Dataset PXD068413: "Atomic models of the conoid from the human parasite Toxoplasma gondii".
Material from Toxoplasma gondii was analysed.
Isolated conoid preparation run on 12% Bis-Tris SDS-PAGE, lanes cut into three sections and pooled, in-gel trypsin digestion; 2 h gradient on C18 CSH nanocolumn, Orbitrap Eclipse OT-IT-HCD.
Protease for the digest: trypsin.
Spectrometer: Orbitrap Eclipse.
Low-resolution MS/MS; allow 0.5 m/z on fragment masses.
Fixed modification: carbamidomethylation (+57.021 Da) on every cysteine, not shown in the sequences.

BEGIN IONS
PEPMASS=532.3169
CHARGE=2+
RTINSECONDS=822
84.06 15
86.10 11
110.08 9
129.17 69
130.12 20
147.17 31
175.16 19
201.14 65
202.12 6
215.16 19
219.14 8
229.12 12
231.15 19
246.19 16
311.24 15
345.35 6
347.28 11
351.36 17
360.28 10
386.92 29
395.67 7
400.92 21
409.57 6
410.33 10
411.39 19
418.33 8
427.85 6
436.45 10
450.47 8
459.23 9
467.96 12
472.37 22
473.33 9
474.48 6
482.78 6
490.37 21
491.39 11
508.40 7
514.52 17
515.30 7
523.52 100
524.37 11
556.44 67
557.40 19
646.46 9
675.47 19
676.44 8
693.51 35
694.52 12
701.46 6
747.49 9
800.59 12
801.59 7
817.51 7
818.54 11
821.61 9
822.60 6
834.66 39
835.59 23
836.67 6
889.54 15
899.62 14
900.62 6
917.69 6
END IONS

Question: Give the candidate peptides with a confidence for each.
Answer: ELKHPNVVK
Probability: 99%

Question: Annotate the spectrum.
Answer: Imm-L/I at 86.10 | Imm-H at 110.08 | y1-H2O at 129.17 | y1 at 147.17 | a2 at 215.16 | y2-NH3 at 229.12 | y2 at 246.19 | y3 at 345.35 | y6++ at 347.28 | y7++ at 411.39 | y4 at 459.23 | y8++ at 467.96 | b4-H2O at 490.37 | b4 at 508.40 | p-H2O++ at 523.52 | y5 at 556.44 | y5 iso1 at 557.40 | y6 at 693.51 | y6 iso1 at 694.52 | b6-H2O at 701.46 | b7-H2O at 800.59 | b7 at 818.54 | y7 at 821.61 | y7 iso1 at 822.60 | b8-H2O at 899.62

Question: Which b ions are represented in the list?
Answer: b4 and b7.

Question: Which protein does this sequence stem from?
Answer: Cell-cycle-associated protein kinase GSK, putative (TGME49_265330, A0A125YY77), residues 94 to 102.

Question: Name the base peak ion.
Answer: Ion: p-H2O++. m/z: 523.52. Corresponds to the whole peptide after loss of water.

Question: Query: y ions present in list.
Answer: y1, y2, y3, y4, y5, y6, y7 and y8.